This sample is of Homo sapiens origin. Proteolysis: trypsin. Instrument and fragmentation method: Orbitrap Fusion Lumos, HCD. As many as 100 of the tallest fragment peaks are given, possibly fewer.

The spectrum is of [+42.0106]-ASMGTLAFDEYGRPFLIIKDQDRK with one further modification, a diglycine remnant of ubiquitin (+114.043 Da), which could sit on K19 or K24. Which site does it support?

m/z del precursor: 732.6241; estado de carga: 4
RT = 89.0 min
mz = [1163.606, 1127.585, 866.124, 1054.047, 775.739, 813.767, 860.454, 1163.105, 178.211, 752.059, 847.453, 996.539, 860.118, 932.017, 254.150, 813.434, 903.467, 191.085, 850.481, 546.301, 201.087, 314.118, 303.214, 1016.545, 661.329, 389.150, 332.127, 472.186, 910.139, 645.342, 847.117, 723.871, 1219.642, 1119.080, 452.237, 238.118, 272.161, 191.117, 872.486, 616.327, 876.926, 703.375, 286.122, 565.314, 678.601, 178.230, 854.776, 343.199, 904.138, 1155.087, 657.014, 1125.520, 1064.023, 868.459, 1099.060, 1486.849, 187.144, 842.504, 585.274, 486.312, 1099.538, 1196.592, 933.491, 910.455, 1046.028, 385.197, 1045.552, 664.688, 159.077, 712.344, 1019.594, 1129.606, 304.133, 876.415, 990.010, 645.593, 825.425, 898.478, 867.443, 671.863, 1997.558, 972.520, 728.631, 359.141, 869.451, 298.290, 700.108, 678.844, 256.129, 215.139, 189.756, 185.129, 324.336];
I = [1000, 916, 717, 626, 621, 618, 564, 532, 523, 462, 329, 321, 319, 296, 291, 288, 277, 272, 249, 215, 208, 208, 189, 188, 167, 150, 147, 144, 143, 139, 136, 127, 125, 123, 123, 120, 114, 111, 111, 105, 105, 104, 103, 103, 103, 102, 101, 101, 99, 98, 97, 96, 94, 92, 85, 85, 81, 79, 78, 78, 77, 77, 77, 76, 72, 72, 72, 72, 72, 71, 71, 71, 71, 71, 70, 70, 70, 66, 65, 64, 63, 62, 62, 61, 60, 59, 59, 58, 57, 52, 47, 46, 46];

ion(s): y2 at 303.214, y4 at 546.301 and y5 at 661.329 | fits: K19 | does not fit: K24. The modification is assigned to K19: [+42.0106]-ASMGTLAFDEYGRPFLIIK[+114.0429]DQDRK.

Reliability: 0.99
What each peak is:
| m/z | ion |
|---|---|
| 159.077 | int GT |
| 185.129 | int LA |
| 187.144 | int TL-CO |
| 201.087 | b2 |
| 215.139 | int TL |
| 254.150 | int GTL-H2O |
| 272.161 | int GTL |
| 303.214 | y2 |
| 304.133 | a3 |
| 314.118 | b3-H2O |
| 332.127 | b3 |
| 343.199 | int GTLA |
| 389.150 | b4 |
| 452.237 | y6^2 |
| 472.186 | b5-H2O |
| 546.301 | y4 |
| 585.274 | b6-H2O |
| 661.329 | y5 |
| 664.688 | y15^3 |
| 752.059 | y17^3 |
| 775.739 | y18^3 |
| 813.434 | y19^3 |
| 813.767 | y19^3+i |
| 847.117 | y20^3 |
| 847.453 | y20^3+i |
| 850.481 | y13^2 |
| 866.124 | y21^3 |
| 903.467 | y6 |
| 932.017 | y14^2 |
| 996.539 | y15^2 |
| 1016.545 | y7 |
| 1054.047 | y16^2 |
| 1119.080 | y17-NH3^2 |
| 1127.585 | y17^2 |
| 1163.105 | y18^2 |
| 1163.606 | y18^2+i |
| 1219.642 | y19^2 |
| 1486.849 | y11 |